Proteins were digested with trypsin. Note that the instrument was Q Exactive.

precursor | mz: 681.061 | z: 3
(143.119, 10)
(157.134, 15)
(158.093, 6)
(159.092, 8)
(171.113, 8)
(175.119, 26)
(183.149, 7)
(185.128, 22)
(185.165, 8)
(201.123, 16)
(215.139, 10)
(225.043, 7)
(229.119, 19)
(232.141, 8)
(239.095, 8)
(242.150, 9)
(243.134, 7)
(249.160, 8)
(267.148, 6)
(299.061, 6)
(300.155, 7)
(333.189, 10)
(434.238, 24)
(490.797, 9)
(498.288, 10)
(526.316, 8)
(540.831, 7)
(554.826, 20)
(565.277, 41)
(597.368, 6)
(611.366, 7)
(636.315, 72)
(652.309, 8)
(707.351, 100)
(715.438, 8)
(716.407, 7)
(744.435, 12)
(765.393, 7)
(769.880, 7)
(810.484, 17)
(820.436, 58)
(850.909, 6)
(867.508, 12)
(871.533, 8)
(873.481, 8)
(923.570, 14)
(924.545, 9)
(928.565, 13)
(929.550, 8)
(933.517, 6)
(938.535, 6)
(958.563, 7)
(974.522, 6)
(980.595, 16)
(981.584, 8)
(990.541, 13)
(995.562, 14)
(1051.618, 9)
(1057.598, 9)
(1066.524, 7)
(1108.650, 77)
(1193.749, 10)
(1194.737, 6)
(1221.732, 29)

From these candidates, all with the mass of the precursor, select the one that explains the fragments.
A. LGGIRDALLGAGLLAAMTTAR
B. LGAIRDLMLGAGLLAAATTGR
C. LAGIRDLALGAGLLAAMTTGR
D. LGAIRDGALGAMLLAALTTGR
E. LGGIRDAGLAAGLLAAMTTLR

It's C: LAGIRDLALGAGLLAAMTTGR.

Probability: 99%
Fragment matches: 175.12 y1, 232.14 y2, 333.19 y3, 434.24 y4, 565.28 y5, 636.32 y6, 707.35 y7, 820.44 y8, 933.52 y9, 990.54 y10, 185.13 b2, 242.15 b3, 810.48 b8, 923.57 b9, 980.60 b10, 490.80 b10^2, 1051.62 b11, 526.32 b11^2, 1108.65 b12, 554.83 b12^2, 1221.73 b13, 611.37 b13^2, 158.09 y1-NH3, 157.13 a2, 143.12 int. GI-CO, 171.11 int. GI, 201.12 int. DL-CO, 229.12 int. DL, 300.16 int. DLA